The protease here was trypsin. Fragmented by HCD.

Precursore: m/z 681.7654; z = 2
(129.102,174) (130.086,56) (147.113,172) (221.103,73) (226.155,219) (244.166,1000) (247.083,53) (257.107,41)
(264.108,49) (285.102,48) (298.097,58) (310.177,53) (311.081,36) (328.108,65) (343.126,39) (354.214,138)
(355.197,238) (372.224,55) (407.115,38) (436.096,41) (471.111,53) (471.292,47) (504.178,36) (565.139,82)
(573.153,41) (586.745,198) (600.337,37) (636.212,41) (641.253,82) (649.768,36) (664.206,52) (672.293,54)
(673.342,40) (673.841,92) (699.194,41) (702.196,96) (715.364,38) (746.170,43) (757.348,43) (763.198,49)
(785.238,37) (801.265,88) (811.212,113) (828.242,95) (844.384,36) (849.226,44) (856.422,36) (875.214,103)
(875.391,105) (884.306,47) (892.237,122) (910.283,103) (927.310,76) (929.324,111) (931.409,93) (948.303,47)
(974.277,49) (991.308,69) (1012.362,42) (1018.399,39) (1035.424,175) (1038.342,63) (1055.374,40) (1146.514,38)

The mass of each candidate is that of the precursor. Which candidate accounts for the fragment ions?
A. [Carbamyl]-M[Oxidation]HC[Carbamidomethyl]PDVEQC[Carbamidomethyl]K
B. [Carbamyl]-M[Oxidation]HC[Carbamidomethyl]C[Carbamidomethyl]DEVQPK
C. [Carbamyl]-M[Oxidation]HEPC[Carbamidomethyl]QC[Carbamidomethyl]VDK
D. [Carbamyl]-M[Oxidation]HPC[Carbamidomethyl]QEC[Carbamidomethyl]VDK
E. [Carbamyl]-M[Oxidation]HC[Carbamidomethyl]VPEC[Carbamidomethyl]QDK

Select B ([Carbamyl]-M[Oxidation]HC[Carbamidomethyl]C[Carbamidomethyl]DEVQPK).

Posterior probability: 99%
Labelled peaks:
- y1-H2O+, 129.102
- y1-NH3+, 130.086
- y1+, 147.113
- y2-H2O+, 226.155
- y2+, 244.166
- b2-CH4SO+, 264.108
- int. HC[Carbamidomethyl], 298.097
- b2+, 328.108
- y3-H2O+, 354.214
- y3-NH3+, 355.197
- y3+, 372.224
- int. C[Carbamidomethyl]C[Carbamidomethyl]D, 436.096
- y4+, 471.292
- int. C[Carbamidomethyl]DEV, 504.178
- int. C[Carbamidomethyl]C[Carbamidomethyl]DE, 565.139
- int. HC[Carbamidomethyl]C[Carbamidomethyl]D, 573.153
- y9++, 586.745
- y5+, 600.337
- parent-CH4SO++, 649.768
- b5-CH4SO+, 699.194
- y6+, 715.364
- b5+, 763.198
- b6-CH4SO+, 828.242
- y7+, 875.391
- b6+, 892.237
- b7-CH4SO+, 927.310
- b7+, 991.308
- y8-NH3+, 1018.399
- y8+, 1035.424
- b8-CH4SO+, 1055.374